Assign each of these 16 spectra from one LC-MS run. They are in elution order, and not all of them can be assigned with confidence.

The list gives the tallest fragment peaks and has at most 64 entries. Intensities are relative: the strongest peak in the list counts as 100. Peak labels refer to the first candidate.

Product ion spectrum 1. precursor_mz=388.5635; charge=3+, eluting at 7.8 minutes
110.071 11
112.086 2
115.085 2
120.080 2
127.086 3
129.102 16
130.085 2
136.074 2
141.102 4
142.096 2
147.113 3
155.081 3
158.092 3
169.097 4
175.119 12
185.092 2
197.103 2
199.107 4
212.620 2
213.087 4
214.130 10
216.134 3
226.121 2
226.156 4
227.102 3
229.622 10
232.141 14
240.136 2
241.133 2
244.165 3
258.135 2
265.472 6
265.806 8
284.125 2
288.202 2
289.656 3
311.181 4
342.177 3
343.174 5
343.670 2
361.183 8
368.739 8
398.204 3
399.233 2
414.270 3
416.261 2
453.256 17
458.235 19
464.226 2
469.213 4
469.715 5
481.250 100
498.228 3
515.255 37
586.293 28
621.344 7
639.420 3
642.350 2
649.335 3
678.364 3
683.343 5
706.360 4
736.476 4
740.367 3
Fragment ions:
ion	m/z
y1	147.113
y4	414.270
y6	639.420
y7	736.476
y7 2+	368.739
b2	216.134
y1-H2O	129.102
y1-NH3	130.085
b2-NH3	199.107
Peptide: SKPDPPKPVAK
Posterior probability: 65%
Neutral mass: 1162.669 Da

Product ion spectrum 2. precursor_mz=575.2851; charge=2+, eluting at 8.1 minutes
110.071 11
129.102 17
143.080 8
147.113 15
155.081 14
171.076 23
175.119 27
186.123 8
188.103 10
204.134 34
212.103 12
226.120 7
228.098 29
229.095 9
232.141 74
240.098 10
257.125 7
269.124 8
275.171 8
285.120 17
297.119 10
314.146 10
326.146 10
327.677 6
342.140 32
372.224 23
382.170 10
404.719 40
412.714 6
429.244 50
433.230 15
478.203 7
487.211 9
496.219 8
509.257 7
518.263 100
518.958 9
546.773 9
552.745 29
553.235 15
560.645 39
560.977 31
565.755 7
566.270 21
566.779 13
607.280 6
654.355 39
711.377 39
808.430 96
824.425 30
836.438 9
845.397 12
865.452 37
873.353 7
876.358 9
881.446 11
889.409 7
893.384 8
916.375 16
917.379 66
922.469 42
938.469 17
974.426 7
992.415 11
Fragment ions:
ion	m/z
y1	147.113
y2	204.134
y3	275.171
y4	372.224
y5	429.244
y7	654.355
y8	711.377
y9	808.430
y9 2+	404.719
y10	865.452
y10 2+	433.230
y11	922.469
y12 2+	518.263
y13 2+	546.773
b3	228.098
b4	285.120
b5	342.140
b7	496.219
y1-H2O	129.102
y2-H2O	186.123
b7-H2O	478.203
a4	257.125
a5	314.146
internal GP(ox)-CO	143.080
internal GP	155.081
internal GP(ox)	171.076
internal GGP	212.103
internal PQ	226.120
internal GGPG	269.124
internal P(ox)GGPG	382.170
Peptide: GGP(ox)GGPGPQGPAGK
Posterior probability: 70%
Neutral mass: 1148.556 Da

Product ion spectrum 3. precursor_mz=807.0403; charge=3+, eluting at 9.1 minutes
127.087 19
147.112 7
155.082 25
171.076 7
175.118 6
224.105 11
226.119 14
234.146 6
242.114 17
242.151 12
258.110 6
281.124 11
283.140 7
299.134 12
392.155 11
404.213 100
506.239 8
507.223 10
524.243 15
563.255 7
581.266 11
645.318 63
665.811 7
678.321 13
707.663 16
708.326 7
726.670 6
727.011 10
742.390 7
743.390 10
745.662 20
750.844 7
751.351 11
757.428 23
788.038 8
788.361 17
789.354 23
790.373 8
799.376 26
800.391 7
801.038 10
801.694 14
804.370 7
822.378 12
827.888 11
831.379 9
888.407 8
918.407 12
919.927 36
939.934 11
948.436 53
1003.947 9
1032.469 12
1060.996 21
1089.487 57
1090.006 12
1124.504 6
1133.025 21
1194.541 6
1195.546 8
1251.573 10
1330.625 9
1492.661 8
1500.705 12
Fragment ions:
ion	m/z
y1	147.112
y2	234.146
y4	404.213
y7	645.318
y9	831.379
y10	918.407
y16	1500.705
y16 2+	750.844
y17 2+	799.376
y18 2+	827.888
y20 2+	919.927
y21 2+	948.436
y23 2+	1060.996
y24 3+	726.670
y25 2+	1133.025
y26 3+	788.038
b2	155.082
b3	242.114
b4	299.134
b6	524.243
b7	581.266
b8	678.321
b10	822.378
b12	1032.469
b13	1089.487
b15	1330.625
b15 2+	665.811
b17 2+	751.351
y17-H2O 2+	790.373
y21-NH3 2+	939.934
y22-NH3 2+	1003.947
y25-NH3 2+	1124.504
b3-H2O	224.105
b4-H2O	281.124
b6-H2O	506.239
b6-NH3	507.223
b7-H2O	563.255
b10-H2O	804.370
a2	127.087
prec-H2O 3+	801.038
internal P(ox)G	171.076
internal PQ	226.119
internal P(ox)K	242.151
internal P(ox)GS	258.110
internal GPQ	283.140
Peptide: GPSGPQGPSGPP(ox)GP(ox)KGNSGEP(ox)GAP(ox)GSK
Posterior probability: 75%
Neutral mass: 2418.099 Da

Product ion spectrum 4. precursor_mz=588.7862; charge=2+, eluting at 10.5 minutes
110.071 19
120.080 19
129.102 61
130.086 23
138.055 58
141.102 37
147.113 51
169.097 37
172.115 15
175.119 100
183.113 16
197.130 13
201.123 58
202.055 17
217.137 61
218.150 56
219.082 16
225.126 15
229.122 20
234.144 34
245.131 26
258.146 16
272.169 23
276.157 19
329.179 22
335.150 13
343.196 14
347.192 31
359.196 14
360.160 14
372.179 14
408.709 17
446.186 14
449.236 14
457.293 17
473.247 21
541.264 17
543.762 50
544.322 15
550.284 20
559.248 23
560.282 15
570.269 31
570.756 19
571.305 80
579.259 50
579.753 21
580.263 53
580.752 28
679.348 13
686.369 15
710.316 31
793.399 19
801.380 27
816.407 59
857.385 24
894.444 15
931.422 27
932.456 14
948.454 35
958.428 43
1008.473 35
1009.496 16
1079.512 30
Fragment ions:
ion	m/z
y1	147.113
y2	234.144
y6	679.348
y7	793.399
y8	894.444
y9	1008.473
y10	1079.512
b2	169.097
y1-H2O	129.102
y1-NH3	130.086
a2	141.102
prec-NH3 2+	580.263
Peptide: PANTNC(cam)LTASK
Posterior probability: 99%
Calculated monoisotopic mass: 1175.5605 Da
Matched intensity: 22%
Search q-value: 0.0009
Protein match: Malate dehydrogenase, cytoplasmic (MDH1, Q3T145)
Residues: 132-142
Neutral mass: 1175.558 Da

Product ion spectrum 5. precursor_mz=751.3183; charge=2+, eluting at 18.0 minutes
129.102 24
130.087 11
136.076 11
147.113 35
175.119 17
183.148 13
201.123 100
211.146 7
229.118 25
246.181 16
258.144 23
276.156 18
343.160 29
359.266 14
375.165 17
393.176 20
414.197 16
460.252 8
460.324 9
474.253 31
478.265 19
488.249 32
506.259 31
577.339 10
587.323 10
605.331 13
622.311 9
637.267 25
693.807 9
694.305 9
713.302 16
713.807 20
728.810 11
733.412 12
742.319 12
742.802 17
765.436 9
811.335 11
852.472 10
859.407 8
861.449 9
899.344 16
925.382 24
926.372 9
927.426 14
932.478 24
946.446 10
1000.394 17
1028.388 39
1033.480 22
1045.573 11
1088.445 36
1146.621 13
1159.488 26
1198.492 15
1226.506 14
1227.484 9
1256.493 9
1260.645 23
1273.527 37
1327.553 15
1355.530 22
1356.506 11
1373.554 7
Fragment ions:
ion	m/z
y1	147.113
y2	276.156
y4	474.253
y7	811.335
y8	925.382
y9	1088.445
y10	1159.488
y11	1273.527
y11 2+	637.267
y12 2+	693.807
b2	229.118
b3	343.160
b4	414.197
b9	1028.388
b12	1355.530
y1-H2O	129.102
y1-NH3	130.087
y2-H2O	258.144
y11-NH3	1256.493
a2	201.123
a9	1000.394
prec-H2O 2+	742.319
prec-NH3 2+	742.802
imm(Y)	136.076
y12 2+ iso1	694.305
Peptide: DINAYNGEEPTEK with a sodium ion in place of a proton (+21.982 Da) (unlocalised)
Posterior probability: 90%
Protein match: Peroxiredoxin-6 (PRDX6, O77834)
Residues: 85-97
Neutral mass: 1500.622 Da

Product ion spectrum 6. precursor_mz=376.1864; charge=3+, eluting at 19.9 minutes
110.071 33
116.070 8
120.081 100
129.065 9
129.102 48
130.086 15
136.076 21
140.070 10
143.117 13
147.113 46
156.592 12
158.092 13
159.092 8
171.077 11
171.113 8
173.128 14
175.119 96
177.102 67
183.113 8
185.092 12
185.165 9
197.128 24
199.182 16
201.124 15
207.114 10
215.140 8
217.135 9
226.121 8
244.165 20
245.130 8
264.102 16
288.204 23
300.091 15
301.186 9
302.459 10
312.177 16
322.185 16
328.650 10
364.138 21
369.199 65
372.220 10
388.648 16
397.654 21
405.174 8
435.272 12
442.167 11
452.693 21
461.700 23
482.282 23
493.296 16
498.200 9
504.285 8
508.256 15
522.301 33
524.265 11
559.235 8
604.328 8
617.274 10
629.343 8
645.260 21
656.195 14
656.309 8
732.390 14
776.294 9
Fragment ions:
ion	m/z
y1	175.119
y2	312.177
y2 2+	156.592
y3	369.199
y4	482.282
y5	629.343
b4	498.200
b5	645.260
y1-NH3	158.092
a5	617.274
imm(H)	110.071
imm(F)	120.081
Peptide: C(pyrocam)EKPFLGHR
Posterior probability: 50%
Neutral mass: 1125.537 Da

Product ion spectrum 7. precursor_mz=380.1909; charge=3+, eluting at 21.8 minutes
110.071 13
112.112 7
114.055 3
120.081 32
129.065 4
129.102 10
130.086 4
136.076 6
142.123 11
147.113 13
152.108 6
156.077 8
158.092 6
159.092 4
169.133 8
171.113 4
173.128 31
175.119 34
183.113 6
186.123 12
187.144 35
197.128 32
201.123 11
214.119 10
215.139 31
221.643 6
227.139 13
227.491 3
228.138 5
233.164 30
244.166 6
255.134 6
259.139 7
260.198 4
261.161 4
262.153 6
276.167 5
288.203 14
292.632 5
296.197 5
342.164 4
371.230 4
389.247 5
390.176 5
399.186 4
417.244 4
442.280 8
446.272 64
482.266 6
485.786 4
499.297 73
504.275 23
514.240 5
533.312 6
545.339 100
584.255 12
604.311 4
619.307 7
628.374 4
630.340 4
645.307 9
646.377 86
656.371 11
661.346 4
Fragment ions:
ion	m/z
y1	156.077
y3	390.176
y5	584.255
y5 2+	292.632
y6 2+	342.164
y7 2+	399.186
a2	215.139
imm(H)	110.071
imm(F)	120.081
Peptide: EIVNVGHSFH
Posterior probability: 50%
Could also be: HGC(cam)HTVIASR at M+1 (prob. 10%)
Neutral mass: 1137.551 Da

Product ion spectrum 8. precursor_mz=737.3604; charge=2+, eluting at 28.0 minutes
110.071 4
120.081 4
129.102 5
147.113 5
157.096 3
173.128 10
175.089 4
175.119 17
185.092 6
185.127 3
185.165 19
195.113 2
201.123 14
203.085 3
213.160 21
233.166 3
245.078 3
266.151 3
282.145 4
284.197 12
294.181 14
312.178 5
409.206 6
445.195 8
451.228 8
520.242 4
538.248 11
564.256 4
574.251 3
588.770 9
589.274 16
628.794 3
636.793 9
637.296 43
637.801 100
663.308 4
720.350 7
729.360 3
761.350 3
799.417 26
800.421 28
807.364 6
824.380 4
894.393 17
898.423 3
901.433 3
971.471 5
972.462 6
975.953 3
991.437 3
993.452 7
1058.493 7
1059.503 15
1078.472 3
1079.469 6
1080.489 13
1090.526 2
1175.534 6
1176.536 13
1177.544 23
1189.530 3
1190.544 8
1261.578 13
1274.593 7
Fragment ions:
ion	m/z
y1	175.119
y2	312.178
y6	800.421
y8	972.462
y9	1059.503
y10	1190.544
y11	1261.578
b2	213.160
b3	284.197
y7-NH3	898.423
a2	185.165
imm(H)	110.071
Peptide: VLAMSGDPN(deam)YLHR
Posterior probability: 85%
Calculated monoisotopic mass: 1472.7082 Da
Matched intensity: 24%
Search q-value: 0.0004
Neutral mass: 1472.706 Da

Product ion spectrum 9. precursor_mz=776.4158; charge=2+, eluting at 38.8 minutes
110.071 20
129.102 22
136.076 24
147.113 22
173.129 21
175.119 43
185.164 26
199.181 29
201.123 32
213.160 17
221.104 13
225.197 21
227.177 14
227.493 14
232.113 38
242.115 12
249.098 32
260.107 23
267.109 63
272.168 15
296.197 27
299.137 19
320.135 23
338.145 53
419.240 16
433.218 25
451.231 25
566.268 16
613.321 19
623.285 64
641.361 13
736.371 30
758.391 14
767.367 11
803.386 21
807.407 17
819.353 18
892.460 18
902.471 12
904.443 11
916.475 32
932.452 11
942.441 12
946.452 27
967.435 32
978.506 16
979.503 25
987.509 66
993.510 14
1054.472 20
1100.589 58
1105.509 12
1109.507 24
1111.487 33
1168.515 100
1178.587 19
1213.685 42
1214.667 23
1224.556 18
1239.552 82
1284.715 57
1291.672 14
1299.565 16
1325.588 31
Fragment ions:
ion	m/z
y1	175.119
y6	803.386
y7	916.475
y8	987.509
y9	1100.589
y10	1213.685
y11	1284.715
b2	267.109
b3	338.145
b4	451.231
b2-H2O	249.098
b3-H2O	320.135
b4-H2O	433.218
imm(H)	110.071
Peptide: EHALLALQLEEER at M+1
Posterior probability: 99%
Calculated monoisotopic mass: 1549.8100 Da
Matched intensity: 32%
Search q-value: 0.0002
Protein match: Periplakin (PPL, F1N2K8)
Residues: 1570-1582
Neutral mass: 1550.817 Da (M+1 peak)

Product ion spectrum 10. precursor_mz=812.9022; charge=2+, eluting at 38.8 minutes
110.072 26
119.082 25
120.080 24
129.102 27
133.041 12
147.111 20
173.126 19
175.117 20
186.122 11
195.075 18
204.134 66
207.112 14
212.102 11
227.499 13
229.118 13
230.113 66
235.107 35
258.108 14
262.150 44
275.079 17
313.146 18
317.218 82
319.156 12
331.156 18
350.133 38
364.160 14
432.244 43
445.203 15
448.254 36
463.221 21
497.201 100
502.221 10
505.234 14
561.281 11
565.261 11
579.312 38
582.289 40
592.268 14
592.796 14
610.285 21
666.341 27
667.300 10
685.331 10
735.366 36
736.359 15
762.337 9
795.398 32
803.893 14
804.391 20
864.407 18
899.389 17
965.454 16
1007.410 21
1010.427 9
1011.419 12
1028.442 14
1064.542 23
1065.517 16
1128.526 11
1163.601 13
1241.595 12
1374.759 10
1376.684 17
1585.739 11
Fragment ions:
ion	m/z
y1	175.117
y2	262.150
y7	864.407
y8	965.454
y9	1064.542
y10	1163.601
prec-H2O 2+	803.893
prec-NH3 2+	804.391
imm(F)	120.080
Peptide: GFQEVVTPNIYN(deam)SR
Posterior probability: 50%
Could also be: GFQEVVTPN(deam)IYNSR (prob. 10%)
Neutral mass: 1623.790 Da

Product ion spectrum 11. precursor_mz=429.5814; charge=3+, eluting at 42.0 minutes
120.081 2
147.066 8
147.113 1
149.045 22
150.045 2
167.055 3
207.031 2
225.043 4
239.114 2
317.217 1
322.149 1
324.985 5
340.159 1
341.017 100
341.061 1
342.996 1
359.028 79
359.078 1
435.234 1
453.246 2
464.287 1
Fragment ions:
ion	m/z
y1	147.113
y3	317.217
y4	464.287
b2	239.114
b3	340.159
b4	453.246
b3-H2O	322.149
b4-H2O	435.234
imm(F)	120.081
Peptide: THTLLQQFGLK at M+1
Posterior probability: 90%
Calculated monoisotopic mass: 1284.7190 Da
Matched intensity: 5%
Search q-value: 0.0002
Protein match: Alpha-2-macroglobulin like 1 (A2ML1, F1MB32)
Residues: 64-74
Neutral mass: 1285.722 Da (M+1 peak)

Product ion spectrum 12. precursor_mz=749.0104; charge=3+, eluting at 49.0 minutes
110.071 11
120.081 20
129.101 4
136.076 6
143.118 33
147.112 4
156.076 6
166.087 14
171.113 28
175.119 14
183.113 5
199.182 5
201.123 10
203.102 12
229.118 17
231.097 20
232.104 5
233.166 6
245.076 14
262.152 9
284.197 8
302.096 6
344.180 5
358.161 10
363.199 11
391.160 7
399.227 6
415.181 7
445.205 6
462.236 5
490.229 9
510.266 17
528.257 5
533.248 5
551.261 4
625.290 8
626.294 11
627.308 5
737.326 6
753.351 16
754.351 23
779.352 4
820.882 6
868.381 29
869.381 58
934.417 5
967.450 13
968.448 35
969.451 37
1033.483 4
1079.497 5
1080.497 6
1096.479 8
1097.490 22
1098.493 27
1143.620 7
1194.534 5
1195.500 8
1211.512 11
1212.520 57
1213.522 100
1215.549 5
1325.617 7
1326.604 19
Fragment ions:
ion	m/z
y1	166.087
y8	934.417
y9	1033.483
b6	551.261
b11 2+	533.248
b12-H2O	1194.534
imm(H)	110.071
imm(F)	120.081
Peptide: ASPGHTPGC(cam)VTFVLNDHSMAF
Posterior probability: 80%
Neutral mass: 2244.009 Da

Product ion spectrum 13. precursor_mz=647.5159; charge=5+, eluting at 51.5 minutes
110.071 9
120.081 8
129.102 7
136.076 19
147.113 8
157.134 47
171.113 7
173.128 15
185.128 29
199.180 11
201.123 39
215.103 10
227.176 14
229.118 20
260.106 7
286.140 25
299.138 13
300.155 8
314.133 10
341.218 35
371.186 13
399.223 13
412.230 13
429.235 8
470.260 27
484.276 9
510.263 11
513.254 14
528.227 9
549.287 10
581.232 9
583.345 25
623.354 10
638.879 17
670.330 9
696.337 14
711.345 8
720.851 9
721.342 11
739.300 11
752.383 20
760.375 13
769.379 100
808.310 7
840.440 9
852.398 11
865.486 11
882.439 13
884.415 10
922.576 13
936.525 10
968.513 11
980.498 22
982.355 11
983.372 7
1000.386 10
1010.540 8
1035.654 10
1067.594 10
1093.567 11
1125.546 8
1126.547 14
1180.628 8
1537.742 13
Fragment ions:
ion	m/z
y1	147.113
y3	412.230
y4	549.287
y6	882.439
y7	1010.540
y8	1125.546
y10 2+	670.330
y11 2+	720.851
y12	1537.742
y12 2+	769.379
y12 3+	513.254
b2	185.128
b4	399.223
b5	470.260
b6	583.345
y1-H2O	129.102
y12-H2O 2+	760.375
a2	157.134
internal VDA	286.140
internal DAL	300.155
internal PTD	314.133
internal PTDVD	528.227
imm(H)	110.071
imm(F)	120.081
y8 iso1	1126.547
Peptide: AIVDALPPPC(cam)ESAC(cam)TIPTDVDKWFHHQK at M+1
Posterior probability: 90%
Calculated monoisotopic mass: 3231.5481 Da
Matched intensity: 47%
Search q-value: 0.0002
Protein match: Inorganic pyrophosphatase (PPA1, P37980)
Residues: 261-288
Neutral mass: 3232.543 Da (M+1 peak)

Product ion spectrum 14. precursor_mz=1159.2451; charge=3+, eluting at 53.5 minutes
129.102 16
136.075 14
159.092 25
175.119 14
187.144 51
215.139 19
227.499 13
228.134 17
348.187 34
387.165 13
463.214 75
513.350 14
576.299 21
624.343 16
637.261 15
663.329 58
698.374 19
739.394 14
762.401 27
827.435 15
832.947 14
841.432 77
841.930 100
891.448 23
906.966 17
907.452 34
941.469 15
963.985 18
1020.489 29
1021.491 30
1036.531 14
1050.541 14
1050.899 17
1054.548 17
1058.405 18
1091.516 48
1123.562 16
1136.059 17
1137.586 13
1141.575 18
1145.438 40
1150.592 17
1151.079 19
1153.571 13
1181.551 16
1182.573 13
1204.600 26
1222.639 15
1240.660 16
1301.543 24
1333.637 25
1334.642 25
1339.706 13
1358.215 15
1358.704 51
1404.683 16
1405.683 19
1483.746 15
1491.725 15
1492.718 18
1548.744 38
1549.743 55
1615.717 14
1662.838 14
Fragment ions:
ion	m/z
y4	348.187
y5	463.214
y6	576.299
y7	663.329
y8	762.401
y9	891.448
y10	1020.489
y11	1091.516
y12	1204.600
y13	1333.637
y14	1404.683
y15	1491.725
y16	1548.744
b2	215.139
b12 2+	624.343
b16 2+	841.432
b17 2+	906.966
y1-H2O	129.102
b14-H2O 2+	739.394
a2	187.144
b16 2+ iso1	841.930
y10 iso1	1021.491
y13 iso1	1334.642
y14 iso1	1405.683
y15 iso1	1492.718
y16 iso1	1549.743
Peptide: TIGTKPVAHVDQFTADMLGSAELAEEVSLN(deam)GSGK at M+2
Posterior probability: 70%
Neutral mass: 3474.713 Da (M+2 peak)

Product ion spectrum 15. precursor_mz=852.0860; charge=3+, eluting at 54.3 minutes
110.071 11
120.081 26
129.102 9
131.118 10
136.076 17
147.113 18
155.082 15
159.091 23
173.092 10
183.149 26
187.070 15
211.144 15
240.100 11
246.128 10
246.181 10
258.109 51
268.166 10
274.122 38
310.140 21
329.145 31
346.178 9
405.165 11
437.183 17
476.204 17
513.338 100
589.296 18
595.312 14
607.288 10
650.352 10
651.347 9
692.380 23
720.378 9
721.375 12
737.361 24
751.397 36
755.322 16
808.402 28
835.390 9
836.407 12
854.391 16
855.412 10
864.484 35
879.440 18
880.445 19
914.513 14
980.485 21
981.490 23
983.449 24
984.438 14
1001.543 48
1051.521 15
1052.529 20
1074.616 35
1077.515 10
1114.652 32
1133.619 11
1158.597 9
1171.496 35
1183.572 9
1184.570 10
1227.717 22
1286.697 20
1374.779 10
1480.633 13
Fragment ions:
ion	m/z
y1	147.113
y5	595.312
y7	751.397
y8	864.484
y10	1074.616
y12	1286.697
y13 2+	692.380
b6	755.322
b7	854.391
b8	983.449
b10	1171.496
b13	1480.633
b18 2+	980.485
y1-H2O	129.102
internal PPD	310.140
imm(H)	110.071
imm(F)	120.081
imm(W)	159.091
Peptide: SSWWAHVEMGPPDPILGVTEAFK
Posterior probability: 90%
Calculated monoisotopic mass: 2553.2362 Da
Matched intensity: 31%
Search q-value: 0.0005
Neutral mass: 2553.236 Da

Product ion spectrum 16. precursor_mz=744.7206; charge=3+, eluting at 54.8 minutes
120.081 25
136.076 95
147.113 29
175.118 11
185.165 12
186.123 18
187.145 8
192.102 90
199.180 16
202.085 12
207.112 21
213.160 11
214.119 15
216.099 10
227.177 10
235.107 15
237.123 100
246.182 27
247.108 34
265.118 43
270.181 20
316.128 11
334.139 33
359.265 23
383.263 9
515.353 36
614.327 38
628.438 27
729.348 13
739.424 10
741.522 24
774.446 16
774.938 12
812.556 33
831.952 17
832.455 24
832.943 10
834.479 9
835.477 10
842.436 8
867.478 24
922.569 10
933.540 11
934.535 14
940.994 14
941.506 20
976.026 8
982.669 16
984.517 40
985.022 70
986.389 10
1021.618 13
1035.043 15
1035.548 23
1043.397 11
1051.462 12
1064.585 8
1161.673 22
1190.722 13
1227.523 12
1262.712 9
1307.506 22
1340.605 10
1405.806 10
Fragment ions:
ion	m/z
y1	147.113
y2	246.182
y3	359.265
y5	515.353
y6	628.438
y7	741.522
y8	812.556
y10	982.669
y12	1190.722
y14	1405.806
y16 2+	774.446
y17 2+	831.952
y18 2+	867.478
y19 2+	940.994
y20 2+	984.517
y21 2+	1035.043
b2	265.118
b13	1307.506
y20-NH3 2+	976.026
b2-H2O	247.108
b3-H2O	334.139
a2	237.123
internal VL-CO	185.165
internal LI-CO	199.180
internal SF-CO	207.112
internal VL	213.160
internal SQ	216.099
internal LI	227.177
internal SF	235.107
internal IGV	270.181
internal LIGV	383.263
imm(F)	120.081
imm(Y)	136.076
y17 2+ iso1	832.455
y20 2+ iso1	985.022
y21 2+ iso1	1035.548
Peptide: YTSFADAASQADGLALIGVLVK with a sodium ion in place of a proton (+21.982 Da) (unlocalised)
Posterior probability: 90%
Protein match: Carbonic anhydrase (LOC100847874, A0A0A0MP99)
Residues: 129-150
Neutral mass: 2231.140 Da

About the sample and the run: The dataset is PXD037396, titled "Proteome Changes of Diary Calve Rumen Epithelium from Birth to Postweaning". Organism of origin: Bos taurus. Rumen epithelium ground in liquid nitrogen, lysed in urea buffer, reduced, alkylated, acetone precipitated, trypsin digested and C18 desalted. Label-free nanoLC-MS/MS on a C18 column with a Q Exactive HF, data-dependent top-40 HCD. The sample: strain: Holstein; material: rumen epithelium. For digestion, trypsin was used. Instrument used: Q Exactive HF. Fragmentation used: HCD.